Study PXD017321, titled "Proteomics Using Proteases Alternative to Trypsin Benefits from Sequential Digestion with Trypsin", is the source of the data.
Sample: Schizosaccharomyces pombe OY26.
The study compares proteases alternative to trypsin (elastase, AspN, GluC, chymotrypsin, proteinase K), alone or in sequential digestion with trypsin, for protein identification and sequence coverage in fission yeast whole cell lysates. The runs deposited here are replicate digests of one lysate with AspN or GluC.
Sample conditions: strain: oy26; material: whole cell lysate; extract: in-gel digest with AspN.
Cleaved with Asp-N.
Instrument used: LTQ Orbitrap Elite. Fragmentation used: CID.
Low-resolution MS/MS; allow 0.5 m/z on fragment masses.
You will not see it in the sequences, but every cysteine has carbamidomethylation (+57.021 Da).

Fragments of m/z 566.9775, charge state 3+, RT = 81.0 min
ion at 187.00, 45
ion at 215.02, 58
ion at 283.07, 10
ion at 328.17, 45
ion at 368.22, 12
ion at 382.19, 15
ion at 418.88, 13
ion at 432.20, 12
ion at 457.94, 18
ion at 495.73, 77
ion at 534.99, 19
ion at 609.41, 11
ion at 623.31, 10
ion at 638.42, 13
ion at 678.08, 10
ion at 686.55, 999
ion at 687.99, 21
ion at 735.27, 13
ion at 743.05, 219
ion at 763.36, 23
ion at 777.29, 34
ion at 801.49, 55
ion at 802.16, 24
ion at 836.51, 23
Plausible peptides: {"DVIPINGNIPDPAHVK": "90%"}
Modified residues: none | Calculated monoisotopic mass: 1697.9101 Da | Matched intensity: 80% | Backbone bonds with an ion: 4 of 15 | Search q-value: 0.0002 | Neutral mass: 1697.911 Da
Fragment ions: 187.00: a2, 215.02: b2, 328.17: b3, 686.55: y13²⁺, 743.05: y14²⁺, 763.36: y7, 777.29: b15²⁺